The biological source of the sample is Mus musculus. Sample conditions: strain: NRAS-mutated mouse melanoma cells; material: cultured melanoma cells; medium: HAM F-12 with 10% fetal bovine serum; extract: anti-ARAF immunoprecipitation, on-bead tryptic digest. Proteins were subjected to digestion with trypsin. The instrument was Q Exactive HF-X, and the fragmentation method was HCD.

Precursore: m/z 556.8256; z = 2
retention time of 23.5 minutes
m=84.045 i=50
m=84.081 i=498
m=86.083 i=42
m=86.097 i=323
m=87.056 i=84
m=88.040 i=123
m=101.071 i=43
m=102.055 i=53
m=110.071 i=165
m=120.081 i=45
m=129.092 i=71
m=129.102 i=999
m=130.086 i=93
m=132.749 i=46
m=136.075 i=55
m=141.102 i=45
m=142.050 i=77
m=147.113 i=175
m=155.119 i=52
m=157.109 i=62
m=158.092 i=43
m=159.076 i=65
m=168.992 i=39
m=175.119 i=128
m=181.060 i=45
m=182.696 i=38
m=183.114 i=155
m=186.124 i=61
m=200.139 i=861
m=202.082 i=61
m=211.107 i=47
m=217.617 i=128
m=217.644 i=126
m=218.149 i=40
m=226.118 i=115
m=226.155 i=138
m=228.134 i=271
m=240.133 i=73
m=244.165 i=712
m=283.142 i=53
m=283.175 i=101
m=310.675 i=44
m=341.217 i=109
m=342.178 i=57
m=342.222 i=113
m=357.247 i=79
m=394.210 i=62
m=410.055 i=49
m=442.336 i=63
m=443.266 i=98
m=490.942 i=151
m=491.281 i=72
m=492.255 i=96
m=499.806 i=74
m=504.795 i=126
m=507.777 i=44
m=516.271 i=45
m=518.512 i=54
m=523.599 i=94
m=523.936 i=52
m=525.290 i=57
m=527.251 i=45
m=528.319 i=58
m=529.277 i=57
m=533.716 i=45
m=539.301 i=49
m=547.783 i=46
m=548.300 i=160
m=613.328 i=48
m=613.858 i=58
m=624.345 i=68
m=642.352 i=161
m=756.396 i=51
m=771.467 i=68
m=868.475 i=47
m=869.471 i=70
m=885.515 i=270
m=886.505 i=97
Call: NLNSAQKLPK
Reliability: 99%
Next best: none found
Modified residues: none | Theoretical neutral mass: 1111.6350 Da | Precursor error: +1.5 ppm | Bond coverage: 6 of 9 | Protein: Elongin-A (Eloa, Q8CB77) | Location: 443-452 | Species: Mus musculus | Stretches of unproven order: S4-K7
Fragment annotation: imm Q-NH3 at 84.045, imm K-NH3 at 84.081, imm L/I at 86.097, a(1)+ at 87.056, imm Q at 101.071, y(1)-H2O+ at 129.102, y(1)-NH3+ at 130.086, y(1)+ at 147.113, a(2)+ at 200.139, b(2)-NH3+ at 211.107, y(2)-H2O+ at 226.155, b(2)+ at 228.134, y(2)+ at 244.165, b(3)+ at 342.178, y(3)+ at 357.247, y(8)++ at 443.266, y(9)-NH3++ at 491.281, y(9)++ at 499.806, b(7)+ at 756.396, y(7)+ at 771.467, y(8)-NH3+ at 868.475, b(8)+ at 869.471, y(8)+ at 885.515